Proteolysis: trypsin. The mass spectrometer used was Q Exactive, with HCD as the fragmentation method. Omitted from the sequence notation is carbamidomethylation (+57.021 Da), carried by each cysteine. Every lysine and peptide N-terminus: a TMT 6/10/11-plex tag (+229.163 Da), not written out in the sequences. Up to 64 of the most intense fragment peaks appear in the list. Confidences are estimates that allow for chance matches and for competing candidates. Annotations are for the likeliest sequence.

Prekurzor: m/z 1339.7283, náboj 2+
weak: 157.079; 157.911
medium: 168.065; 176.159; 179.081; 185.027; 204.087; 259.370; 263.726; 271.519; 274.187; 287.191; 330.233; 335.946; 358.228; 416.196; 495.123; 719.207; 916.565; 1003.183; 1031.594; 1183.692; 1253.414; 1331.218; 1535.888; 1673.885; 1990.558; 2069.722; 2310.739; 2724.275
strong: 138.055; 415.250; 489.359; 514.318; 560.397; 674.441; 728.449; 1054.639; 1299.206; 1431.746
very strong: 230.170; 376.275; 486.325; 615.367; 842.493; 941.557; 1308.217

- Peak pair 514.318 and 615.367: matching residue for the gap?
  The gap equals 101.049 and corresponds to threonine (T), which has a residue mass of 101.048.

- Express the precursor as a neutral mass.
  With 1.00728 as the proton mass, (m/z − 1.00728) × 2 = 2677.442 Da.

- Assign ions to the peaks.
  376.28 -> y1+, 489.36 -> y2+, 560.40 -> y3+, 674.44 -> y4+, 916.57 -> y6+, 1031.59 -> y7+, 287.19 -> b1+, 358.23 -> b2+, 415.25 -> b3+, 514.32 -> b4+, 615.37 -> b5+, 728.45 -> b6+, 842.49 -> b7+, 941.56 -> b8+, 1054.64 -> b9+, 1183.69 -> b10+, 1431.75 -> y11-CH4SO+, 1673.89 -> y13-CH4SO+, 330.23 -> a2+, 486.33 -> a4+, 230.17 -> intact tag

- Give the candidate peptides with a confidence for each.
  GAGVTLNVLEM[Oxidation]TSEDLENALK, probability 90%

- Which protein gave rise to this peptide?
  UDP-glucuronosyltransferase 1A7 (UGT1A7, Q9HAW7), residues 405 to 425 (shared; other genes: 8).